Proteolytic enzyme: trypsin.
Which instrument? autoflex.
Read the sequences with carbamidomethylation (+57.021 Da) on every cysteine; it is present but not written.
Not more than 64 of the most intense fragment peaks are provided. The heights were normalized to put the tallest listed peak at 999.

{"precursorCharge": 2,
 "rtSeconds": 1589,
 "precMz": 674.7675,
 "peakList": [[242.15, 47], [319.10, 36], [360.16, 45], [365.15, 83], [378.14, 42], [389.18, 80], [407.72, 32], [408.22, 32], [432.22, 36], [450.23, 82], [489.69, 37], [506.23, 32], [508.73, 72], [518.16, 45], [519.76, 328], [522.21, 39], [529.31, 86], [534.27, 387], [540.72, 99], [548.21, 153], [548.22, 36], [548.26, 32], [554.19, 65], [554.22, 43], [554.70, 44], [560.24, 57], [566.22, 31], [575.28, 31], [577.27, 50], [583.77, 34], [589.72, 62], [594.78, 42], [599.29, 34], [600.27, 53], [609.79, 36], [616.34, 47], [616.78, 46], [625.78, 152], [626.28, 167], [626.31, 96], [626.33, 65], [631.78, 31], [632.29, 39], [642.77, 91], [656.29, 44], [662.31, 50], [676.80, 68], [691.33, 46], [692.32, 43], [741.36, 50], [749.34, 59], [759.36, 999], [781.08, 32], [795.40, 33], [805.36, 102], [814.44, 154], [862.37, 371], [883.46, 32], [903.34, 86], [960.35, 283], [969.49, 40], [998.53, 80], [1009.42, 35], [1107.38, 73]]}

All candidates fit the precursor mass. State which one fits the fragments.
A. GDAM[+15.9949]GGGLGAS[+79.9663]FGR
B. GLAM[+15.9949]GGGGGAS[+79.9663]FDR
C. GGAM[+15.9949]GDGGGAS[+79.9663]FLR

B, peptide GLAM[+15.9949]GGGGGAS[+79.9663]FDR. Matched b and y ion counts: 0 for A, 8 for B and 0 for C.

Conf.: very strong
Ion assignments: 242.15 b3; 389.18 b4; 506.23 y4-H3PO4; 540.72 y12-H3PO4^2; 554.19 y11^2; 560.24 b7; 577.27 y5-H3PO4; 589.72 y12^2; 625.78 prec-H3PO4^2; 626.28 prec-H3PO4^2 iso1; 642.77 prec-CH4SO^2; 656.29 b9-H2O; 691.33 y7-H3PO4; 805.36 y9-H3PO4; 862.37 y10-H3PO4; 903.34 y9; 960.35 y10; 1009.42 y11-H3PO4; 1107.38 y11